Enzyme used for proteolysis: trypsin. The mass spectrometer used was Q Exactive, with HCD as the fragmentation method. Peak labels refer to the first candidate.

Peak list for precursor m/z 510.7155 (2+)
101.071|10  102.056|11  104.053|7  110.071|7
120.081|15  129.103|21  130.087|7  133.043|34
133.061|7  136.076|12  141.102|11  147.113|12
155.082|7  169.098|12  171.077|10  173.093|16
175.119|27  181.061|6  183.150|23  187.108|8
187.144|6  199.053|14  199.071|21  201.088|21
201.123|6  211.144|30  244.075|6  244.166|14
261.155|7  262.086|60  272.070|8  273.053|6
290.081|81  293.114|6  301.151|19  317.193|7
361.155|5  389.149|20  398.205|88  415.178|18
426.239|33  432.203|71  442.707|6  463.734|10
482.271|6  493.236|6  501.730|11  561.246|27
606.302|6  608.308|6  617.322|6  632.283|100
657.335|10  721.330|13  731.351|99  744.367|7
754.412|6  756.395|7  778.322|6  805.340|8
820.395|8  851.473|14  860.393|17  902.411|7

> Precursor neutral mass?
1019.416 Da [(m/z − 1.00728) × 2].

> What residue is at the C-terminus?
Arginine [R].

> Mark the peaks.
imm. E: 102.056
a1: 133.043
internal AE-CO: 173.093
y1: 175.119
internal AE: 201.088
a2: 262.086
b2-H2O: 272.070
b2: 290.081
a3: 361.155
b3: 389.149
y3-NH3: 415.178
y3: 432.203
y4: 561.246
y5: 632.283
y6: 731.351
y7: 860.393

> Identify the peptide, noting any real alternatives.
  C(cam)EVAEPC(cam)R | 0.99

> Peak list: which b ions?
b2 and b3.

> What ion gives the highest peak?
That peak, m/z 632.283, is y5: the last 5 residues (AEPCR), charge 1+.

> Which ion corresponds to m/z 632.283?
You are looking at y5 at m/z 632.283, which corresponds to the last 5 residues (AEPCR), charge 1+.

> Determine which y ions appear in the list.
y1, y3, y4, y5, y6 and y7.